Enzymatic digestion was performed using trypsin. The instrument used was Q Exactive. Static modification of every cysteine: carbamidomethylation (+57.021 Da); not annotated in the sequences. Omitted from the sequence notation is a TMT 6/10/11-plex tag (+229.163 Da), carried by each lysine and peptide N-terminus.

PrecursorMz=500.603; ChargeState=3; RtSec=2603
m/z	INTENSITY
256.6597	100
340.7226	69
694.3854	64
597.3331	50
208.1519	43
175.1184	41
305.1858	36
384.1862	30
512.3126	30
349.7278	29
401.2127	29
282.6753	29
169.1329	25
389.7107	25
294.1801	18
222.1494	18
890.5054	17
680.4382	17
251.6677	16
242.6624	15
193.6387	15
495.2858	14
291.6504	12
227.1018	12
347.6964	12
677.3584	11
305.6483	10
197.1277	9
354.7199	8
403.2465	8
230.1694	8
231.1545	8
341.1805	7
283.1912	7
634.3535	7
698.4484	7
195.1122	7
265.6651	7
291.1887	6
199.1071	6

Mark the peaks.
mz,ion
175.1184,y(1) +R
401.2127,y(3) +PE
597.3331,y(5) +PV
694.3854,y(6) +P
347.6964,y(6)^2+
890.5054,y(8) +PV
193.6387,b(1)^2+ +R
222.1494,b(2)^2+ +G
305.6483,b(3)^2+ +S(+79.97)
384.1862,y(3)-17
677.3584,y(6)-17
512.3126,b(3)-98
256.6597,b(3)-98^2+
305.1858,b(4)-98^2+
354.7199,b(5)-98^2+
403.2465,b(6)-98^2+
169.1329,PV-28 internal
195.1122,PP internal
197.1277,PV internal
199.1071,PE-28 internal
227.1018,PE internal
294.1801,PVP internal
230.1694,whole tag

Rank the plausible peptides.
RGS(+79.97)PVPPVPER, 0.99